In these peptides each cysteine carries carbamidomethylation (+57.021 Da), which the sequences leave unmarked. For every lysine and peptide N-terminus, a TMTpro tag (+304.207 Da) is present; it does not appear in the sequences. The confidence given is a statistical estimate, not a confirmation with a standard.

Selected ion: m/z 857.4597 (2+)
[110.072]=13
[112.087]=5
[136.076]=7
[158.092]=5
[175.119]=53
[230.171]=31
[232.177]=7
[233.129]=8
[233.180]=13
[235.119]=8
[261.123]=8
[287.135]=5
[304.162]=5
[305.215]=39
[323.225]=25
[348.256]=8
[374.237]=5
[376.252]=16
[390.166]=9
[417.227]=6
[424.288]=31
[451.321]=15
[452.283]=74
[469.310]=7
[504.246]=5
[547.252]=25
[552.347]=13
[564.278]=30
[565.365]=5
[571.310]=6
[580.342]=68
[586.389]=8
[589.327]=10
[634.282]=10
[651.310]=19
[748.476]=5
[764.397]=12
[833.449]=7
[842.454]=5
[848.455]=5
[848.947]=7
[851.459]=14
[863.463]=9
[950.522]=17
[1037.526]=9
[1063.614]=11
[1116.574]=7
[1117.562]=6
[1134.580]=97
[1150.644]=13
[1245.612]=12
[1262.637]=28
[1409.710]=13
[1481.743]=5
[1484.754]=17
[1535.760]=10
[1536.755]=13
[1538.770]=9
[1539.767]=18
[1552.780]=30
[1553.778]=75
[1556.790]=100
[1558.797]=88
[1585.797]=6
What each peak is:
175.119 y1
304.162 y2
564.278 y4
651.310 y5
764.397 y6
863.463 y7
1037.526 y9
1134.580 y10
1262.637 y11
452.283 b1
580.342 b2
851.459 b5
950.522 b6
1063.614 b7
1150.644 b8
158.092 y1-NH3
287.135 y2-NH3
547.252 y4-NH3
634.282 y5-NH3
1116.574 y10-H2O
1117.562 y10-NH3
1245.612 y11-NH3
833.449 b5-H2O
424.288 a1
552.347 a2
848.455 precursor-H2O^2+
848.947 precursor-NH3^2+
233.129 internal-PY-CO
261.123 internal-PY
390.166 internal-PYE
571.310 internal-PSSVLS
112.087 Imm-R-NH3
136.076 Imm-Y
305.215 tag ion
Matches: {"FQPSSVLSPYER": 0.99}
Modified residues: only the fixed ones | Molecular formula: C72[13C]7H121N17[15N]2O23 | Calculated monoisotopic mass: 1712.9058 Da | Mass error: -0.6 ppm | Matched intensity: 54% | Bonds covered: 9 of 11 | From protein: tRNA-splicing endonuclease subunit Sen54 (TSEN54, Q7Z6J9) | Protein's organism: Homo sapiens | Observed mass: 1712.905 Da | Stretches of unproven order: P9-Y10

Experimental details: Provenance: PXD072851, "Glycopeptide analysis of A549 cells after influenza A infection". Conditions of this sample: organism: Homo sapiens; influenza A virus; strain: A549; material: cells; fraction: F14. Enzymatic digestion was performed using trypsin. Ion dissociation was performed by HCD.